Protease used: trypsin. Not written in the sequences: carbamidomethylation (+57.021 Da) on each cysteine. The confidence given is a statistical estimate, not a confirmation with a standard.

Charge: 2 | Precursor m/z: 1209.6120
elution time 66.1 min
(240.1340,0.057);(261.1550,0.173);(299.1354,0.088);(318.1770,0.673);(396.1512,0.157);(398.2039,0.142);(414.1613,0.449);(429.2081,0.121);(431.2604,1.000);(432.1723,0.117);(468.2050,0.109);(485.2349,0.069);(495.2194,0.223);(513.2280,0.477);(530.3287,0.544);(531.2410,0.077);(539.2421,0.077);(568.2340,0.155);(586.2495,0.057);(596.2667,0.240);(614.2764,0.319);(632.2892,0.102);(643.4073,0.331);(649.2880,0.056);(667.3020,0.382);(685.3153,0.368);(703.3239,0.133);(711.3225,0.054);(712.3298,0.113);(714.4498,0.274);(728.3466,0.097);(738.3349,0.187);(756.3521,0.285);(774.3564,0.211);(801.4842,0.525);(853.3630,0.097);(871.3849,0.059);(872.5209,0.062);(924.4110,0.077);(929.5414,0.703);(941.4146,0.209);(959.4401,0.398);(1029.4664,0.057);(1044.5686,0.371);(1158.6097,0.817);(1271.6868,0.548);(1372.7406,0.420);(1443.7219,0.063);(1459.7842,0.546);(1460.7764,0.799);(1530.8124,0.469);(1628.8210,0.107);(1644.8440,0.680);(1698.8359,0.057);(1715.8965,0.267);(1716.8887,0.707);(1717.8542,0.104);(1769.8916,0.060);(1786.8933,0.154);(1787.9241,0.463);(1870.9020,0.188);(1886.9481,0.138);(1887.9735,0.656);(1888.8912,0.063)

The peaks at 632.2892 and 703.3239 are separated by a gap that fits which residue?
The peaks are 71.0347 apart, matching alanine (A) with residue mass 71.0371.

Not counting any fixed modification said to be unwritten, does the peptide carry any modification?
No modification to report.

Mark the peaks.
261.1550 → y2
318.1770 → y3
414.1613 → b5-H2O
431.2604 → y4
432.1723 → b5
513.2280 → b6-H2O
530.3287 → y5
531.2410 → b6
614.2764 → b7-H2O
632.2892 → b7
643.4073 → y6
685.3153 → b8-H2O
703.3239 → b8
714.4498 → y7
756.3521 → b9-H2O
774.3564 → b9
801.4842 → y8
871.3849 → b10-NH3
872.5209 → y9
929.5414 → y10
959.4401 → b11
1044.5686 → y11
1158.6097 → y12
1271.6868 → y13
1372.7406 → y14
1459.7842 → y15
1460.7764 → y15 isotope
1530.8124 → y16
1644.8440 → y17
1715.8965 → y18
1769.8916 → y19-NH3
1887.9735 → y20
1888.8912 → b21

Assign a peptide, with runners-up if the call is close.
- DGTGTVTAANASTLNDGASALVLGNK [very strong, 99%]

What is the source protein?
acetyl-CoA C-acetyltransferase (SMACR_04779, A0A8S9A127), residues 271 to 296.